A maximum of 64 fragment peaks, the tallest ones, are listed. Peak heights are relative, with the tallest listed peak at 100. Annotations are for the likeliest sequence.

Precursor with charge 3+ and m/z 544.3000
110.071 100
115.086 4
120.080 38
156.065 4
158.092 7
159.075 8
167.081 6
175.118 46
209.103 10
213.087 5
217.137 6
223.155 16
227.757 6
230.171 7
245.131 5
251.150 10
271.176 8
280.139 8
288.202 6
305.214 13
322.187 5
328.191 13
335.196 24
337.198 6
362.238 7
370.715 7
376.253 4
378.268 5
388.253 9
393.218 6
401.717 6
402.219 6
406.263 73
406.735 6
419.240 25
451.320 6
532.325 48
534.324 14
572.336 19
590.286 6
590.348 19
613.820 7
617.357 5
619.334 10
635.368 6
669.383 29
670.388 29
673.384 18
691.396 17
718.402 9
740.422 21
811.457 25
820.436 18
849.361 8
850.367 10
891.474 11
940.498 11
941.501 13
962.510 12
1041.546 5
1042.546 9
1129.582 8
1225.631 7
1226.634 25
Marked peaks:
110.071 immonium H
158.092 y1-NH3
175.118 y1
209.103 int AH
217.137 int IM-CO
223.155 int HI-CO
245.131 int IM
251.150 int HI
271.176 y2-NH3
280.139 int AAH
288.202 y2
305.214 cleaved tag
322.187 int AHI
335.196 y5^2
370.715 y6^2
378.268 a1
402.219 y3-NH3
406.263 b1
419.240 y3
532.325 y4
572.336 b3-H2O
590.348 b3
669.383 y5
673.384 b4-H2O
691.396 b4
740.422 y6
811.457 y7
820.436 b5
891.474 b6
940.498 y8
941.501 y8 M+1
962.510 b7
1041.546 y9
1225.631 y11
Leading candidate: [TMTpro]-TPSTEAAHIMLR
Confidence: almost certain, 99%
Modifications: a TMTpro tag on the N-terminus | Elemental formula: C64[13C]7H120N18[15N]2O21S | Calculated mass: 1629.8833 Da | Precursor error: -3.2 ppm | Matched intensity: 70% | Protein match: Tight junction protein 1 (TJP1, Q07157) | Measured neutral mass: 1629.878 Da | Order not shown by the fragments: P2-S3

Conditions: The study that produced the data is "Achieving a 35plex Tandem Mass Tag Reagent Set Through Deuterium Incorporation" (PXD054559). The sample analysed here came from Homo sapiens. Sample conditions: material: cells. Protease used: trypsin. The data were collected using HCD fragmentation.